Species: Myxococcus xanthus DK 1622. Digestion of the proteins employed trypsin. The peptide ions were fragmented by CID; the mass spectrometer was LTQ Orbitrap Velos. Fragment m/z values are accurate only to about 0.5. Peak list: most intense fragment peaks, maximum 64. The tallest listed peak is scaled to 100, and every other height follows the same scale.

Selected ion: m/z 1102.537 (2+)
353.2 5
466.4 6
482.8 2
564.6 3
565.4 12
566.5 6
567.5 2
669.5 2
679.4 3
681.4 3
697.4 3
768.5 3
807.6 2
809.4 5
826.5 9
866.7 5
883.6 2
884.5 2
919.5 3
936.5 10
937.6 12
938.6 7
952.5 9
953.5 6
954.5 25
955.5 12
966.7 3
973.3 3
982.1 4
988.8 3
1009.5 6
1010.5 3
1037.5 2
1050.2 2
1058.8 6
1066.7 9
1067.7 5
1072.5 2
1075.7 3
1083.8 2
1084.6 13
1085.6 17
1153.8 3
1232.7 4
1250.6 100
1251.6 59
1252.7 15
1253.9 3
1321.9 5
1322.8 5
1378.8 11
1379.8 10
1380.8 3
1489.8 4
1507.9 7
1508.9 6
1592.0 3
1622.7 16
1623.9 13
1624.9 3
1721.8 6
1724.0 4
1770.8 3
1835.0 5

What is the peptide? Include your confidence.
QLQIVDEGAPSGGPSSDMFLR [very strong]

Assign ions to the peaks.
[(353.2, "b(3)-NH3"), (466.4, "b(4)-NH3"), (565.4, "b(5)-NH3"), (669.5, "a(6)"), (679.4, "b(6)-H2O"), (681.4, "y(5)"), (697.4, "b(6)"), (768.5, "y(6)"), (809.4, "b(7)-NH3"), (826.5, "b(7)"), (883.6, "b(8)"), (936.5, "b(9)-H2O"), (937.6, "b(9)-NH3"), (938.6, "b(9)-NH3 M+1"), (952.5, "y(8)"), (953.5, "y(8) M+1"), (954.5, "b(9)"), (955.5, "b(9) M+1"), (982.1, "y(19)^2"), (1009.5, "y(9)"), (1010.5, "y(9) M+1"), (1066.7, "y(10)"), (1067.7, "y(10) M+1"), (1232.7, "y(12)-H2O"), (1250.6, "y(12)"), (1251.6, "y(12) M+1"), (1252.7, "b(13)"), (1378.8, "y(14)"), (1379.8, "y(14) M+1"), (1489.8, "y(15)-H2O"), (1622.7, "y(16)"), (1623.9, "y(16) M+1"), (1721.8, "y(17)"), (1835.0, "y(18)")]